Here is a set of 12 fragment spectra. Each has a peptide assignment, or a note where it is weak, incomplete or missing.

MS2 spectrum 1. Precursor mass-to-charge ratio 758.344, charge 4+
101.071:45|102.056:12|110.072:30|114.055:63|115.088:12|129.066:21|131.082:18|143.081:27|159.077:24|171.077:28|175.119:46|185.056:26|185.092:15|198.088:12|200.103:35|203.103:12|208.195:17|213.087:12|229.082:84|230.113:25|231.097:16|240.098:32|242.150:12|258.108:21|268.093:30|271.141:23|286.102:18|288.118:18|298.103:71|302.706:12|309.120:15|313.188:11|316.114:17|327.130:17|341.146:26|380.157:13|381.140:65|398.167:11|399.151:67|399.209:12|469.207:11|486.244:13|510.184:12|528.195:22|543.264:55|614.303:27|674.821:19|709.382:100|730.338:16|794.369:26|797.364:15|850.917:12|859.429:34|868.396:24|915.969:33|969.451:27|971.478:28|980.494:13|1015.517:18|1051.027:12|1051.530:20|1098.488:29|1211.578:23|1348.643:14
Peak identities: y1 at 175.119 | y3 at 399.209 | y4 at 486.244 | y5 at 543.264 | y6 at 614.303 | b1 at 114.055 | b2 at 229.082 | b3 at 316.114 | y8-98 at 797.364 | y9-98 at 868.396 | y10-98 at 969.451 | y11-98 at 1098.488 | y12-98 at 1211.578 | y13-98 at 1348.643 | y13-98^2 at 674.821 | y16-98^2 at 859.429 | y17-98^2 at 915.969 | y19-98^2 at 1015.517 | y20-98^2 at 1051.027 | b3-18 at 298.103 | b4-18 at 399.151 | b5-18 at 528.195 | a3 at 288.118 | internal AA-28 at 115.088 | internal AG at 129.066 | internal SA-28 at 131.082 | internal AA at 143.081 | internal SA at 159.077 | internal AQ at 200.103 | internal TE-28 at 203.103 | internal TE-18 at 213.087 | internal SAA at 230.113 | internal TE at 231.097 | internal EQ-18 at 240.098 | internal QL at 242.150 | internal EQ at 258.108 | internal AAQ at 271.141 | internal AQL at 313.188 | immonium Q at 101.071 | immonium E at 102.056 | immonium H at 110.072 | y20-98^2 13C at 1051.530
What it could be:
* [+42.0106]-ADSTEQSAAAQLLQQHLETAS[+79.9663]NAGSSHR (firm, 98%)

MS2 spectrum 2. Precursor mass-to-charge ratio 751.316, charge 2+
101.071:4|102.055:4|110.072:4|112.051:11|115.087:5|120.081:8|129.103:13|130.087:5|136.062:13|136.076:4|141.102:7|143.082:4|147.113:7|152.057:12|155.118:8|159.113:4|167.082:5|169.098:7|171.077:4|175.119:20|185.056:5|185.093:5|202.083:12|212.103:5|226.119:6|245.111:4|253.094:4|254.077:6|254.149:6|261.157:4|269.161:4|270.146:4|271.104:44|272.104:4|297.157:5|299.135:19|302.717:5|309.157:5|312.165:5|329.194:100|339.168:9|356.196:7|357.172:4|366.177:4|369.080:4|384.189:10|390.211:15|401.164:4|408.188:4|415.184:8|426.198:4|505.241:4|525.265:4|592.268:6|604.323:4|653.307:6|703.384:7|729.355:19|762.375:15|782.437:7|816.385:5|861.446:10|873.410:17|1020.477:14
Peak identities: y1 at 175.119 | y3 at 329.194 | y7 at 729.355 | y8 at 816.385 | y9 at 873.410 | y10 at 1020.477 | b2 at 202.083 | b3 at 369.080 | y3-17 at 312.165 | b2-17 at 185.056 | b3-98 at 271.104 | b4-98 at 384.189 | internal SP-18 at 167.082 | internal SP at 185.093 | immonium F at 120.081
What it could be:
* SNS[+79.9663]IFGSPSTDPGR (firm, 99%)

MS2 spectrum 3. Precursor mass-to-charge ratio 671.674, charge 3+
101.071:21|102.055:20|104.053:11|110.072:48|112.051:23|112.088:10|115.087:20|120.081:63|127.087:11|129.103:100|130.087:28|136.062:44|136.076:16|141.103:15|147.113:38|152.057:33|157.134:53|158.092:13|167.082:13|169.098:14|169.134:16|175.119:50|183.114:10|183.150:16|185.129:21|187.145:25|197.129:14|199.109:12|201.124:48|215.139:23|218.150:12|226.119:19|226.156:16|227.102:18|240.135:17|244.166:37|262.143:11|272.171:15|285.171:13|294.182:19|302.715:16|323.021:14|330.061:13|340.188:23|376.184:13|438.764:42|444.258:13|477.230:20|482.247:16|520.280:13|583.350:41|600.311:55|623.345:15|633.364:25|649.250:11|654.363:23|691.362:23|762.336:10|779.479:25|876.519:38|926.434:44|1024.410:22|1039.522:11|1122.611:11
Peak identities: y1 at 147.113 | y2 at 244.166 | y5 at 583.350 | y8 at 876.519 | y8^2 at 438.764 | b2 at 285.171 | b8 at 1024.410 | y1-18 at 129.103 | y1-17 at 130.087 | y2-18 at 226.156 | b4-98 at 482.247 | b5-18 at 649.250 | b6-18 at 762.336 | b8-98 at 926.434 | b9-98 at 1039.522 | internal PPV at 294.182 | internal PEL at 340.188 | internal PPVPE at 520.280 | internal PPVPEL at 633.364 | immonium Q at 101.071 | immonium E at 102.055 | immonium R-17 at 112.088
What it could be:
* RQS[+79.9663]QSIEDLPPVPELPK (good, 90%)
* RQSQS[+79.9663]IEDLPPVPELPK (speculative, 10%)
The peaks do not settle the modification site.

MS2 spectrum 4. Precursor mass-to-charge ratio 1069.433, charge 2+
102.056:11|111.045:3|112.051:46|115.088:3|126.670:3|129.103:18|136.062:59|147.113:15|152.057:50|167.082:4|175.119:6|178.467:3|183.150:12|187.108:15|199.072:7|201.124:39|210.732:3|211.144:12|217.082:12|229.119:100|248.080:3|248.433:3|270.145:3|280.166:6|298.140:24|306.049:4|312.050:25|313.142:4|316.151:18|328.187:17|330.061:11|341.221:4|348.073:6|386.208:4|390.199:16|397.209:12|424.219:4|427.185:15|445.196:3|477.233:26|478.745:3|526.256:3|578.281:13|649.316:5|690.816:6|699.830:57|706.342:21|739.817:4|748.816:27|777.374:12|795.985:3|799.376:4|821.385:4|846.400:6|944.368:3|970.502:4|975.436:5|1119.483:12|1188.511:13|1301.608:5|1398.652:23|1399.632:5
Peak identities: y1 at 147.113 | y4 at 390.199 | y5 at 477.233 | y6 at 578.281 | y7 at 649.316 | y8 at 706.342 | y9 at 777.374 | y10 at 944.368 | b2 at 229.119 | b3 at 328.187 | y1-18 at 129.103 | y3-17 at 316.151 | y10-98 at 846.400 | y11-98 at 975.436 | y13-98 at 1119.483 | y16-98^2 at 748.816 | b4-18 at 397.209 | b5-18 at 526.256 | a2 at 201.124 | internal PL-28 at 183.150 | internal VS at 187.108 | internal SE-18 at 199.072 | internal PL at 211.144 | internal SE at 217.082 | internal EVSE at 445.196 | immonium E at 102.056
What it could be:
* VEVSEPLS[+79.9663]GSES[+79.9663]AGATSGGEK (fair, 80%)
* VEVS[+79.9663]EPLSGSES[+79.9663]AGATSGGEK (speculative, 10%)
The peaks do not settle the modification site.

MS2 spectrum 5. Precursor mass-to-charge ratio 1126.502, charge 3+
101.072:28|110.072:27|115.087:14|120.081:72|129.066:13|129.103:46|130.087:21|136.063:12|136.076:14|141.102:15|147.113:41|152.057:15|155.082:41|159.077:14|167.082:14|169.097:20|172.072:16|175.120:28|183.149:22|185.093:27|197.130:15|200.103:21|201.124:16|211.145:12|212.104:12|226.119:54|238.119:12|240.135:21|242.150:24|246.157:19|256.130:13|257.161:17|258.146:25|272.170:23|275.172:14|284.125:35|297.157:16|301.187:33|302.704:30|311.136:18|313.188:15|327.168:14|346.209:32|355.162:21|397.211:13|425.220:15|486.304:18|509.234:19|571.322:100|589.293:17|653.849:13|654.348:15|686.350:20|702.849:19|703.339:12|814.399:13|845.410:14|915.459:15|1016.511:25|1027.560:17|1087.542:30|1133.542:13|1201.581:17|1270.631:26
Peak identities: y1 at 147.113 | y2 at 275.172 | y3 at 346.209 | y5 at 589.293 | y11 at 1270.631 | y1-18 at 129.103 | y1-17 at 130.087 | y2-18 at 257.161 | y2-17 at 258.146 | immonium Q at 101.072 | immonium H at 110.072
What it could be:
* S[+79.9663]TTTGPTSLADELSDAVDHEPIQEVDNEAQK (speculative, 15%)
* STTT[+79.9663]GPTSLADELSDAVDHEPIQEVDNEAQK (speculative, 10%)
* STTTGPTS[+79.9663]LADELSDAVDHEPIQEVDNEAQK (speculative, 10%)
* STT[+79.9663]TGPTSLADELSDAVDHEPIQEVDNEAQK (speculative, 5%)
The peaks do not settle the modification site.

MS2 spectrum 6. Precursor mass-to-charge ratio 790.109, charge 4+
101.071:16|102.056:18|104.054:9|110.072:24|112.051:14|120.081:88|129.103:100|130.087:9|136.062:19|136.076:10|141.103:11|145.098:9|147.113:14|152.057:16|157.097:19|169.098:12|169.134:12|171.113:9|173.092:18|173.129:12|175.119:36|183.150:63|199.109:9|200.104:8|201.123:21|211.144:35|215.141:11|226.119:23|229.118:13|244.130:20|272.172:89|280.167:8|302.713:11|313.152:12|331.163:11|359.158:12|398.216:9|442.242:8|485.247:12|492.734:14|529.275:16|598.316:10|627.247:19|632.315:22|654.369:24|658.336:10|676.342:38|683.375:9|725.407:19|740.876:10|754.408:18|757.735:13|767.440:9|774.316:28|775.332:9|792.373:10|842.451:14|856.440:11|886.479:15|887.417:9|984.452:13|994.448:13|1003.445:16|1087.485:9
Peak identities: y1 at 175.119 | y2 at 272.172 | y5 at 627.247 | y6 at 774.316 | y7 at 887.417 | y8 at 984.452 | y8^2 at 492.734 | b2 at 157.097 | b3 at 244.130 | b4 at 359.158 | b7 at 683.375 | b8 at 754.408 | b19^2 at 1003.445 | b21^2 at 1087.485 | y4-98 at 442.242 | y5-98 at 529.275 | y6-98 at 676.342 | y8-98 at 886.479 | b3-18 at 226.119 | b19-18^2 at 994.448 | a2 at 129.103 | a4 at 331.163 | internal AP-28 at 141.103 | internal AP at 169.098 | internal VA at 171.113 | internal PL-28 at 183.150 | internal TP at 199.109 | internal PL at 211.144 | immonium E at 102.056 | immonium M at 104.054 | immonium H at 110.072 | immonium F at 120.081
What it could be:
* GVSDKPVAPEEM[+15.9949]SPHPDDTPAPLFSTS[+79.9663]PR (fair, 80%)
* GVSDKPVAPEEM[+15.9949]SPHPDDTPAPLFST[+79.9663]SPR (speculative, 5%)
The peaks do not settle the modification site.

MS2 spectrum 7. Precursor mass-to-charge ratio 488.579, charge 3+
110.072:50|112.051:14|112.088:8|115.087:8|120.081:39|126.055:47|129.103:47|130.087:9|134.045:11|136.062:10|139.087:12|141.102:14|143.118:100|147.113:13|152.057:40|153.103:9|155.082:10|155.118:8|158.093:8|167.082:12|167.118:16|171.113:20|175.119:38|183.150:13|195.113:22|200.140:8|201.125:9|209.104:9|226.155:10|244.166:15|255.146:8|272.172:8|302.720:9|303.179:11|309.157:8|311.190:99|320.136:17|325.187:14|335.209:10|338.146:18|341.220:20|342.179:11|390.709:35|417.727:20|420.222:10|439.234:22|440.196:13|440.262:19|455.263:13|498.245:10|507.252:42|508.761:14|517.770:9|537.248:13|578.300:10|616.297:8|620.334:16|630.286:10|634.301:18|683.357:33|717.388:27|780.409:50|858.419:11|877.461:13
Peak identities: y1 at 175.119 | y4 at 420.222 | y5 at 507.252 | y6 at 620.334 | y7 at 717.388 | y1-17 at 158.093 | b7-98^2 at 325.187 | immonium R-17 at 112.088
What it could be:
* KGTPVS[+79.9663]PPLSSTGR (fair, 75%)
* KGT[+79.9663]PVSPPLSSTGR (speculative, 15%)
The peaks do not settle the modification site.

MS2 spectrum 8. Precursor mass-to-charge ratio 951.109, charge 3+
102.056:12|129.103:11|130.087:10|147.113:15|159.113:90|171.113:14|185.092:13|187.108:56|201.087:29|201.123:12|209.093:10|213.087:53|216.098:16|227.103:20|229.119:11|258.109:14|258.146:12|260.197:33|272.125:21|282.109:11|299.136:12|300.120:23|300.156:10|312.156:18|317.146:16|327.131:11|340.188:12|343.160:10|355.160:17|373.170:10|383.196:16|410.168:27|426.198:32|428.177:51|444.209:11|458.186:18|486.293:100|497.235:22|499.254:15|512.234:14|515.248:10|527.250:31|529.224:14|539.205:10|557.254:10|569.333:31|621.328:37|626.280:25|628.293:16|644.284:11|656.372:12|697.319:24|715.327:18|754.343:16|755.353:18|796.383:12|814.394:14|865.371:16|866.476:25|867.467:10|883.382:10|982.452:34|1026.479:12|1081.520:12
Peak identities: y1 at 147.113 | y2 at 260.197 | y4 at 486.293 | y6 at 754.343 | y7 at 883.382 | y8 at 982.452 | y9 at 1081.520 | b2 at 187.108 | b3 at 258.146 | b4 at 373.170 | b5 at 444.209 | b6 at 515.248 | b7 at 644.284 | b8 at 715.327 | b9 at 814.394 | y1-18 at 129.103 | y1-17 at 130.087 | y5-98 at 569.333 | y7-18 at 865.371 | b4-18 at 355.160 | b5-18 at 426.198 | b6-18 at 497.235 | b7-18 at 626.280 | b8-18 at 697.319 | b9-18 at 796.383 | b11-18 at 1026.479 | a2 at 159.113 | internal VA at 171.113 | internal PD-28 at 185.092 | internal AE at 201.087 | internal TV at 201.123 | internal EP-18 at 209.093 | internal PD at 213.087 | internal SQ at 216.098 | internal EP at 227.103 | internal VE at 229.119 | internal ADA at 258.109 | internal AAE at 272.125 | internal PDS-18 at 282.109 | internal PDS at 300.120 | internal EAV at 300.156 | internal PEL at 340.188 | internal AAEA at 343.160 | internal PDSQ at 428.177 | internal PDSQV at 527.250 | immonium E at 102.056
What it could be:
* SVADAAEAVETVAEPDSQVVEST[+79.9663]PELK (good, 90%)
* SVADAAEAVETVAEPDSQVVES[+79.9663]TPELK (speculative, 5%)
The peaks do not settle the modification site.

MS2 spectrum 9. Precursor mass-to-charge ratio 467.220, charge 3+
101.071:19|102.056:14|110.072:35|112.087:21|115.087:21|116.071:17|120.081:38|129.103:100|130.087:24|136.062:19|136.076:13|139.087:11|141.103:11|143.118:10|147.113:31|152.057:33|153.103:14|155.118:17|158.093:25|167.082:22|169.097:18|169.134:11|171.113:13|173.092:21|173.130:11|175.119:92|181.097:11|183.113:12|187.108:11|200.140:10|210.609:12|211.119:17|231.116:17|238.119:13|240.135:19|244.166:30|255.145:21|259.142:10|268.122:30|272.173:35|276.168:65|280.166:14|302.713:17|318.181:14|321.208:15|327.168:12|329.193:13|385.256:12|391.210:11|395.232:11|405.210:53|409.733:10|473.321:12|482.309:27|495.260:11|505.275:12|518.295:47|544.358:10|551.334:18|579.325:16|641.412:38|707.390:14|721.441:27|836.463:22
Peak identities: y1 at 175.119 | y2 at 276.168 | y3 at 405.210 | y4 at 518.295 | y1-17 at 158.093 | y2-17 at 259.142 | b4-18 at 327.168 | immonium E at 102.056 | immonium R-17 at 112.087
What it could be:
* SGSIT[+79.9663]ENIIETR (speculative, 35%)
* SGS[+79.9663]ITENIIETR (speculative, 35%)
* S[+79.9663]GSITENIIETR (speculative, 15%)
The peaks do not settle the modification site.

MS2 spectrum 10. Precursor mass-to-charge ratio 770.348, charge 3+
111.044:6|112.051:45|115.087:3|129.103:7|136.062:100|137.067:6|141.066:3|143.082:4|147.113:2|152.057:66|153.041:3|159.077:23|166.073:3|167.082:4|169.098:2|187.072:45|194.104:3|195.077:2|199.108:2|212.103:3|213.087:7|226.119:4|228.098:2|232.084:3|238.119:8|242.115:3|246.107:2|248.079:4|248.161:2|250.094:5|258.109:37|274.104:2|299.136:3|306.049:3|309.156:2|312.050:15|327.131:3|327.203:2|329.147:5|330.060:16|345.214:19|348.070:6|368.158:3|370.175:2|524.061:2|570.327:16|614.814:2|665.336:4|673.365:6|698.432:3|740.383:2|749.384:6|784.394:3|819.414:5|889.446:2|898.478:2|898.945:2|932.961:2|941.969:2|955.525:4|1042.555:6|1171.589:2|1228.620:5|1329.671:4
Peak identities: y1 at 147.113 | y2 at 248.161 | y3 at 345.214 | y5 at 570.327 | y9 at 955.525 | y10 at 1042.555 | y11 at 1171.589 | y12 at 1228.620 | y12^2 at 614.814 | y13 at 1329.671 | y13^2 at 665.336 | y15^2 at 749.384 | b2 at 187.072 | b3 at 258.109 | b4 at 329.147 | y1-18 at 129.103 | y3-18 at 327.203 | y15-18^2 at 740.383 | y17-98^2 at 819.414 | y20-98^2 at 941.969 | a2 at 159.077 | internal SGT-18 at 228.098 | internal SGT at 246.107 | internal GES at 274.104
What it could be:
* DAAASGTAS[+79.9663]PATGESGEAKPQPTK (good, 95%)

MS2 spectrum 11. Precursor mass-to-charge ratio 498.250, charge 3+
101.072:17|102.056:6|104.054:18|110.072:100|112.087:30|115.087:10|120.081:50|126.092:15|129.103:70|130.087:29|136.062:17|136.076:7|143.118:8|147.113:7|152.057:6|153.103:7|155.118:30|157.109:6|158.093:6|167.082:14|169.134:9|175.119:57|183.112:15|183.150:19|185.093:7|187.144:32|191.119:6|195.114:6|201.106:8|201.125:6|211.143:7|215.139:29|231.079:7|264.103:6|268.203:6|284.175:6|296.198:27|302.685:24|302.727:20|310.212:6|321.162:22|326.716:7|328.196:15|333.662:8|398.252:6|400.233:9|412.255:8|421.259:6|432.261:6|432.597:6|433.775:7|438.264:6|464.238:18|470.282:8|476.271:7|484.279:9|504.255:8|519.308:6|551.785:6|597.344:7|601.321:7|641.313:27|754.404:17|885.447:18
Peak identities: y1 at 175.119 | y4 at 504.255 | y5 at 641.313 | y5^2 at 321.162 | y6 at 754.404 | y7 at 885.447 | y1-18 at 157.109 | y1-17 at 158.093 | b2-98 at 183.112 | b3-98 at 296.198 | immonium M at 104.054 | immonium H at 110.072 | immonium R-17 at 112.087
What it could be:
* S[+79.9663]LITLMLHNNTR (good, 90%)
* SLIT[+79.9663]LMLHNNTR (speculative, 10%)
The peaks do not settle the modification site.

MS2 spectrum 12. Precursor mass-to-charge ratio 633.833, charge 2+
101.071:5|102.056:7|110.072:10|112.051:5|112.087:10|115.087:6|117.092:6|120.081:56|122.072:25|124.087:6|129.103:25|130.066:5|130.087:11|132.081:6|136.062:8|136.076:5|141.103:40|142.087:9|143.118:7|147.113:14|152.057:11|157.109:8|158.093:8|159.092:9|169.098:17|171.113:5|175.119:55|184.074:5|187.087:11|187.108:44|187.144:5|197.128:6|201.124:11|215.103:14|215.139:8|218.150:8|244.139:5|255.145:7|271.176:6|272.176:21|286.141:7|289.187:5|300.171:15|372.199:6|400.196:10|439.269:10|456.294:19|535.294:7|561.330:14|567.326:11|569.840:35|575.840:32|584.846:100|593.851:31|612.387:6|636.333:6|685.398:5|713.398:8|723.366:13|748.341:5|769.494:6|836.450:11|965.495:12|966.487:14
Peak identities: y1 at 175.119 | y4 at 456.294 | y7 at 769.494 | b2 at 244.139 | y1-18 at 157.109 | y1-17 at 158.093 | y2-17 at 271.176 | y4-17 at 439.269 | b4-98 at 400.196 | b7-98 at 713.398 | parent-98^2 at 584.846 | immonium R-17 at 112.087
What it could be:
* RSSS[+79.9663]SLLPALR (tentative, 45%)
* RSS[+79.9663]SSLLPALR (speculative, 35%)
* RS[+79.9663]SSSLLPALR (speculative, 5%)
The peaks do not settle the modification site.

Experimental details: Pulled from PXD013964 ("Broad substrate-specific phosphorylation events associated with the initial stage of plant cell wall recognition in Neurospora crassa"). The biological material was derived from Neurospora crassa. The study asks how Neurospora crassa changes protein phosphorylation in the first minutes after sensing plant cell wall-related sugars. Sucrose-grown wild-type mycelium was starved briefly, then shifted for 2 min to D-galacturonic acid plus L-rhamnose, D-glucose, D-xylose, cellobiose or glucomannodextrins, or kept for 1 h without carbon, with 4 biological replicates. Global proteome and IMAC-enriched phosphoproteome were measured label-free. Digestion: trypsin. The spectra were recorded on Q Exactive.